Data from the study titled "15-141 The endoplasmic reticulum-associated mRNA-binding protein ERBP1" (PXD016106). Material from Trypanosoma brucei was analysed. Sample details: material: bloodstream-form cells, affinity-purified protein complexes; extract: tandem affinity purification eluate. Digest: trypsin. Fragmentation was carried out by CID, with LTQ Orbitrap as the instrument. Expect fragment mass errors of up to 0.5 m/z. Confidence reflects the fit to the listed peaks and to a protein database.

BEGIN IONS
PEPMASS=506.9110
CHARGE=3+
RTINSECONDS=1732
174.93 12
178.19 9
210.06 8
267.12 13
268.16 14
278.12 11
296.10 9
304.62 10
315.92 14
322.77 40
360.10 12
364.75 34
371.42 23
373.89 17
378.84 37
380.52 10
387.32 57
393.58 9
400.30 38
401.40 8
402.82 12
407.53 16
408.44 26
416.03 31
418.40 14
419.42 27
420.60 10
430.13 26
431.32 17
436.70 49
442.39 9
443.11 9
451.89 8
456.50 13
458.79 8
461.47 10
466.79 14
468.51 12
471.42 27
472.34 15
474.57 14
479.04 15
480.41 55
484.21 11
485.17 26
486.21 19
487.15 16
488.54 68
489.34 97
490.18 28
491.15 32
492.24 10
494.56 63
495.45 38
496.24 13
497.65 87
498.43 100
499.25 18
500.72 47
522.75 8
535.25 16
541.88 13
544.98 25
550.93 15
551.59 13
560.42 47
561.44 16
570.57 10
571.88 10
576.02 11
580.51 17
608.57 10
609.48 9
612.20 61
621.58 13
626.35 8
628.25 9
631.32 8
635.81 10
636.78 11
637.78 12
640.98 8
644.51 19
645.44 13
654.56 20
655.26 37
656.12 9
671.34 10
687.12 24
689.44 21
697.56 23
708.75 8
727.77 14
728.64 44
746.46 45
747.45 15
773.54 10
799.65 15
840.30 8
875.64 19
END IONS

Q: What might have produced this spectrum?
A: FRDPQEGEEANVK
Chance of being right: 99%

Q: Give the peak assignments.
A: 322.77 b5(2+), 373.89 y7(2+), 387.32 b6(2+), 416.03 b7(2+), 419.42 b3, 420.60 b3 isotope, 480.41 b8(2+), 544.98 b9(2+), 550.93 y10(2+), 560.42 y5, 561.44 y5 isotope, 580.51 b10(2+), 608.57 y11(2+), 644.51 b5, 689.44 y6, 746.46 y7, 747.45 y7 isotope, 773.54 b6, 875.64 y8

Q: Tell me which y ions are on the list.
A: y5, y6, y7, y8, y10 and y11.

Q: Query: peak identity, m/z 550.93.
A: The ion at m/z 550.93 is y10(2+), corresponding to the last 10 residues (PQEGEEANVK), charge 2+.